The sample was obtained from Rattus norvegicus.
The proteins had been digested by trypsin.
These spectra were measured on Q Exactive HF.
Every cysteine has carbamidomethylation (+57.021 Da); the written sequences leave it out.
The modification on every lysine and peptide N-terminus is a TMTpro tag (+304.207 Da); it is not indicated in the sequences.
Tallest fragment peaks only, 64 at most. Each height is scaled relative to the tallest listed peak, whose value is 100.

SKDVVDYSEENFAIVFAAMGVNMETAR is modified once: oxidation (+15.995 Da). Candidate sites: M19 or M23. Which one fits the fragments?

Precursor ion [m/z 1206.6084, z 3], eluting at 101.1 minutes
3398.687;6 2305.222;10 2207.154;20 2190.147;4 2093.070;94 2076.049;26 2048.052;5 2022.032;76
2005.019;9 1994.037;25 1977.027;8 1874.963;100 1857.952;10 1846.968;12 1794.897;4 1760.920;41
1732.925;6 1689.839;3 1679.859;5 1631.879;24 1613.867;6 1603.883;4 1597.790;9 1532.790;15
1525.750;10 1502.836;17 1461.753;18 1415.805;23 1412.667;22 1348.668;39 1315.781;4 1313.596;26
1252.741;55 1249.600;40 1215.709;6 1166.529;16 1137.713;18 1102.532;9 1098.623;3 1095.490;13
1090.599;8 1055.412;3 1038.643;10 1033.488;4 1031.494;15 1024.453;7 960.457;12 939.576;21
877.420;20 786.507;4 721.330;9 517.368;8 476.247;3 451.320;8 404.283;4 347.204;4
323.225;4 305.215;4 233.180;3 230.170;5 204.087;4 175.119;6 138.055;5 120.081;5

Position of the modification: M19. Written out: SKDVVDYSEENFAIVFAAM(+15.99)GVNMETAR. Evidence: y6+ at 721.330 and y8+ at 877.420. Fits M19. Does not fit M23.

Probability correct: 99%
Annotation:
175.119	y1+
347.204	y3+
476.247	y4+
721.330	y6+
877.420	y8+
1024.453	y9+
1095.490	y10+
1166.529	y11+
1313.596	y12+
1412.667	y13+
1525.750	y14+
939.576	b3+
1038.643	b4+
1137.713	b5+
1252.741	b6+
1415.805	b7+
1502.836	b8+
1631.879	b9+
1760.920	b10+
1874.963	b11+
2022.032	b12+
2093.070	b13+
2305.222	b15+
960.457	y9-CH4SO+
1031.494	y10-CH4SO+
1102.532	y11-CH4SO+
1249.600	y12-CH4SO+
1348.668	y13-CH4SO+
1461.753	y14-CH4SO+
1532.790	y15-CH4SO+
1679.859	y16-CH4SO+
1613.867	b9-H2O+
1857.952	b11-NH3+
2005.019	b12-NH3+
2076.049	b13-NH3+
1603.883	a9+
1732.925	a10+
1846.968	a11+
1994.037	a12+
120.081	imm. F
305.215	tag ion